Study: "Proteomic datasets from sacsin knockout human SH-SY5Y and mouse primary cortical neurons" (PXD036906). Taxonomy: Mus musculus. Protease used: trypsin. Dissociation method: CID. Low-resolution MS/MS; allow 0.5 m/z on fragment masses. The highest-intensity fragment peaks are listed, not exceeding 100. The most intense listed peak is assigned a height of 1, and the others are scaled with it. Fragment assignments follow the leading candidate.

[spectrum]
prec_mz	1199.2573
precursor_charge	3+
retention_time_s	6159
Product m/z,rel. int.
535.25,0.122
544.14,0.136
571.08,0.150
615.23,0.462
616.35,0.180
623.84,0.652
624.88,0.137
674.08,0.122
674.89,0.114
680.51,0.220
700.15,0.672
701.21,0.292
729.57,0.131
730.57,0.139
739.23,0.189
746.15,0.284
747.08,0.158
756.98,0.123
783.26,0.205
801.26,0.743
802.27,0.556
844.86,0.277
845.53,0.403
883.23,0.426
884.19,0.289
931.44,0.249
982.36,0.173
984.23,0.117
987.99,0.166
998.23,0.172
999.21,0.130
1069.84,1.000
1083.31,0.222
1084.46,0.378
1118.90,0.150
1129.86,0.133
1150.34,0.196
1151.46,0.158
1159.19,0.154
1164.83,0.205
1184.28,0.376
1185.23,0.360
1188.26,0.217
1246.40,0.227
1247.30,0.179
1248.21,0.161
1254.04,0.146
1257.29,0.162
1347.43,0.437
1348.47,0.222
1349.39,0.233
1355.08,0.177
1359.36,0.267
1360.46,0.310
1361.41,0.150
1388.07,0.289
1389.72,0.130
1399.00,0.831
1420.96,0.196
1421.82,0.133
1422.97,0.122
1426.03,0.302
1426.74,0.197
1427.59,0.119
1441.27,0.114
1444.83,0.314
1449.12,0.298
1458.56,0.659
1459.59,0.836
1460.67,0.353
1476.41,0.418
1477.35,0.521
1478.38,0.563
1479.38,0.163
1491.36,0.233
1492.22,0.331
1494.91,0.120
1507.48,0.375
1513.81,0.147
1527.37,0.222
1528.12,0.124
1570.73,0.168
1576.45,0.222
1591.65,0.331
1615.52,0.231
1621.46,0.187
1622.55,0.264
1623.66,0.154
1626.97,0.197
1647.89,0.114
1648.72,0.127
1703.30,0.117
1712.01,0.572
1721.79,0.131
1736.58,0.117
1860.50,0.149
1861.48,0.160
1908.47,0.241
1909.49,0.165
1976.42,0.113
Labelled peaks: 544.14 y4; 615.23 y5; 746.15 y6; 883.23 y7; 998.23 y8; 535.25 y9(2+); 1184.28 y10; 1347.43 y11; 674.08 y11(2+); 1476.41 y12; 844.86 y14(2+); 1860.50 y16; 987.99 y17(2+); 1069.84 y18(2+); 1118.90 y19(2+); 1349.39 y23(2+); 1084.46 y28(3+); 571.08 b3; 700.15 b4; 801.26 b5; 1083.31 b8; 1246.40 b9; 1458.56 b11; 1426.03 b23(2+); 783.26 b5-H2O; 616.35 y5 isotope; 701.21 b4 isotope; 747.08 y6 isotope; 884.19 y7 isotope; 999.21 y8 isotope; 1247.30 b9 isotope; 1348.47 y11 isotope; 1861.48 y16 isotope
Peptide candidates:
#1 [TMT6plex]-DLLETPGQYLVYNGDLVEYDADHMAQLQR (0.99)
Mass error: -0.1 ppm
Backbone bonds with an ion: 21 of 28
Protein: Exocyst complex component 8 (Exoc8, Q6PGF7)
Position in protein: 165-193